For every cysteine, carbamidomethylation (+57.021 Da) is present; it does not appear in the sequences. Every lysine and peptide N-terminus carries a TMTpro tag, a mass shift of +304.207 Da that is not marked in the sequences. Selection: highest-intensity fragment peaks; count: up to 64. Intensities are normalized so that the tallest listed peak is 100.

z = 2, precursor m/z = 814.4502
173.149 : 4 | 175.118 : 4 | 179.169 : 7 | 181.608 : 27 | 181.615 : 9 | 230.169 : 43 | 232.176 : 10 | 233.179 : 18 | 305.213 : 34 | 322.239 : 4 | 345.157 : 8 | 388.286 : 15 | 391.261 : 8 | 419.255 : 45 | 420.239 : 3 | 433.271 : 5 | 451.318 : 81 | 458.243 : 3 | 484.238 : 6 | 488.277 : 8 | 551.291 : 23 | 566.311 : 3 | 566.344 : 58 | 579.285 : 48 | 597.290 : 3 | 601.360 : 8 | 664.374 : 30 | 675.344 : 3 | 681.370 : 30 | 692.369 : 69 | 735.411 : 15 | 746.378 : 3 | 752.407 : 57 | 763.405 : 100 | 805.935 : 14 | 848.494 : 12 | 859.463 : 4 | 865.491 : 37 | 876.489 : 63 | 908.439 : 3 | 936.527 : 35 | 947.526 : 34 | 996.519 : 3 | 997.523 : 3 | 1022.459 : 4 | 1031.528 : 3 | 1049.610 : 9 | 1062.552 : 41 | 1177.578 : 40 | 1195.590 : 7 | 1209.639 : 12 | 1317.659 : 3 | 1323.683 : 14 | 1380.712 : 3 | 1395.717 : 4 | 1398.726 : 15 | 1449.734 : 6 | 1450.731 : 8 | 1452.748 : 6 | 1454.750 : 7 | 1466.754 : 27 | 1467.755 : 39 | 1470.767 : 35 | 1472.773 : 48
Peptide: NCLALADDK
Probability correct: 0.99
Mods: only the fixed ones; Elemental formula: C57[13C]14H120N14[15N]4O22S; Theoretical neutral mass: 1626.8896 Da; Mass error: -2.3 ppm; Cleavages seen: 8 of 8; Source protein: Core histone macro-H2A.1 (MACROH2A1, O75367); Protein's organism: Homo sapiens; Observed mass: 1626.886 Da
Fragment matches: 451.32 = y1, 566.34 = y2, 681.37 = y3, 752.41 = y4, 865.49 = y5, 936.53 = y6, 1049.61 = y7, 1209.64 = y8, 419.26 = b1, 579.29 = b2, 692.37 = b3, 763.41 = b4, 876.49 = b5, 947.53 = b6, 1062.55 = b7, 1177.58 = b8, 675.34 = b3-NH3, 746.38 = b4-NH3, 859.46 = b5-NH3, 391.26 = a1, 551.29 = a2, 664.37 = a3, 735.41 = a4, 848.49 = a5, 805.94 = prec-NH3++, 345.16 = internal-CLA, 458.24 = internal-CLAL, 305.21 = whole tag

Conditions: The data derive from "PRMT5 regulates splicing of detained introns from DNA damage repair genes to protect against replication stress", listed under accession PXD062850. Taxonomy: Homo sapiens. Sample details: material: Merkel cell carcinoma cells. Digest: trypsin. The fragmentation method was HCD, and the measurements were made on Orbitrap Eclipse.